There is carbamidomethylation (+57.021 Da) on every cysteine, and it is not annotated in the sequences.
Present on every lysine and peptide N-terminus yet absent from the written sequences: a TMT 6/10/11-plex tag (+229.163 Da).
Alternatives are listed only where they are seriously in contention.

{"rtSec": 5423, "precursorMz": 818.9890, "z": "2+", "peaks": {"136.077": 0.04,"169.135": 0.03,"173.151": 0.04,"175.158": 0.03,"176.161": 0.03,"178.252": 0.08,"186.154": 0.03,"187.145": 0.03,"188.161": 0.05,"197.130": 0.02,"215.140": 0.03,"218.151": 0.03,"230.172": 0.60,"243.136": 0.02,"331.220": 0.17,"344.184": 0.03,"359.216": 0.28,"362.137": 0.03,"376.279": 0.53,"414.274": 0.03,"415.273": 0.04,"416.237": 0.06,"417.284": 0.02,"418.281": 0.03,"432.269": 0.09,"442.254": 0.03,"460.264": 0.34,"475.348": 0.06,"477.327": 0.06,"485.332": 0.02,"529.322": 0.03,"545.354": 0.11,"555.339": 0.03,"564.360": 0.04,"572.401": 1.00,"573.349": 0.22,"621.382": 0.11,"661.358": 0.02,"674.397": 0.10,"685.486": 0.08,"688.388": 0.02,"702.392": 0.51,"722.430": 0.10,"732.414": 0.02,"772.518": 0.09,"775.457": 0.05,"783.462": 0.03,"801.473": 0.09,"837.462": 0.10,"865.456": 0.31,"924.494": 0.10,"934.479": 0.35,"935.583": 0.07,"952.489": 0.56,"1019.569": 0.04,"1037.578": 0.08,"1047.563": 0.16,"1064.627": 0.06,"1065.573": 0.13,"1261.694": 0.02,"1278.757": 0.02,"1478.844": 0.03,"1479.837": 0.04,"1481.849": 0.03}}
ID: ETIEYSIPVK
P(correct): 0.99
Modified residues: only the fixed ones
Molecular formula: C70[13C]8H127N13[15N]2O22
Calculated monoisotopic mass: 1635.9489 Da
Mass error: +8.9 ppm
Explained intensity: 84%
Backbone bonds with an ion: 9 of 9
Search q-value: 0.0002
Organism: Desulfitobacterium hafniense
Peak labels:
Y immonium: 136.077
int. PV-CO: 169.135
int. TI-CO: 187.145
int. PV: 197.130
int. TI: 215.140
intact tag: 230.172
int. IE: 243.136
a1: 331.220
int. TIE: 344.184
b1: 359.216
y1: 376.279
a2: 432.269
b2-H2O: 442.254
b2: 460.264
y2: 475.348
a3: 545.354
b3-H2O: 555.339
y3: 572.401
b3: 573.349
a4: 674.397
y4: 685.486
b4: 702.392
y5: 772.518
a5: 837.462
b5: 865.456
a6: 924.494
b6-H2O: 934.479
y6: 935.583
b6: 952.489
a7: 1037.578
b7-H2O: 1047.563
y7: 1064.627
b7: 1065.573
b9: 1261.694
y9: 1278.757

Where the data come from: Sample species: Desulfitobacterium hafniense DCB-2. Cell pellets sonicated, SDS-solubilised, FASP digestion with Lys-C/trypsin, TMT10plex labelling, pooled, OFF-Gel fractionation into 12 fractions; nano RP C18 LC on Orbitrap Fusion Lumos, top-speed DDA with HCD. Sample details: strain: DCB-2; material: cells; extract: OFF-Gel peptide fraction; fraction: 02. Proteins were digested with trypsin. MS/MS on Orbitrap Fusion Lumos, fragmentation by HCD.